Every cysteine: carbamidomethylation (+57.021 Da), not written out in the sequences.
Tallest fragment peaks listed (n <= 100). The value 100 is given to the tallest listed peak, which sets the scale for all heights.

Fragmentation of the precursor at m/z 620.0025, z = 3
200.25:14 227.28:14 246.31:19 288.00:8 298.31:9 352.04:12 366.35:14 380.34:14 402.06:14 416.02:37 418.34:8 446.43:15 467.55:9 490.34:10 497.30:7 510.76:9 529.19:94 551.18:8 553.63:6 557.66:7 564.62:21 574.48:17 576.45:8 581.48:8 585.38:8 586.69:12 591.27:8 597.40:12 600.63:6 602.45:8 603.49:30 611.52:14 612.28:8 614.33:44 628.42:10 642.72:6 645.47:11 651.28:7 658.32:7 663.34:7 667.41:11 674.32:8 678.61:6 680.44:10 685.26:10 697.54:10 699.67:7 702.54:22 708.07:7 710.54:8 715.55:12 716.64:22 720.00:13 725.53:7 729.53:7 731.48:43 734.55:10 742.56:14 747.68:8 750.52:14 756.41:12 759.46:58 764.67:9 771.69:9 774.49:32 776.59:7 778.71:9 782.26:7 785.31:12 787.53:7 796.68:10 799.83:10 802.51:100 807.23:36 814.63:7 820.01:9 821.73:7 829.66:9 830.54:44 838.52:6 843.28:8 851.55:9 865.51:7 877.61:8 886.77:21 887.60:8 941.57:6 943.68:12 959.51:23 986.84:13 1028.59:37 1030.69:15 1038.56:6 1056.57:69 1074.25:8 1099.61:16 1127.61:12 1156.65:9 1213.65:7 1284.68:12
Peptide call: SRVFLQAPEAGGAKAEAR, probability 99%
Modifications: none | Molecular formula: C80H132N26O25 | Monoisotopic mass: 1856.9857 Da | Cleavages seen: 13 of 17 | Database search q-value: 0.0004 | Protein's organism: Pogona vitticeps | Precursor neutral mass: 1856.986 Da | Residues whose order the peaks leave open: S1-F4, A17-R18
Peak labels: 246.31 y2, 366.35 b6^2, 380.34 y8^2, 402.06 b7^2, 416.02 y9^2, 446.43 y4, 490.34 b4, 529.19 y11^2, 564.62 y12^2, 574.48 y5, 603.49 b5, 614.33 precursor-H2O^3, 628.42 y13^2 or y6-NH3, 645.47 y6, 685.26 y14^2, 702.54 y7, 731.48 b6, 742.56 b15^2, 759.46 y8, 774.49 a7, 802.51 b7, 807.23 b16^2, 830.54 y9, 941.57 y10-H2O, 959.51 y10, 1028.59 b9, 1038.56 y11-H2O, 1056.57 y11, 1099.61 b10, 1127.61 y12, 1156.65 b11, 1213.65 b12, 1284.68 b13

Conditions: The analysed material came from Pogona vitticeps. The peptides come from proteins digested with trypsin. The instrument in this experiment was Orbitrap Fusion Lumos. Fragments were measured at unit resolution, so match them within 0.5 m/z.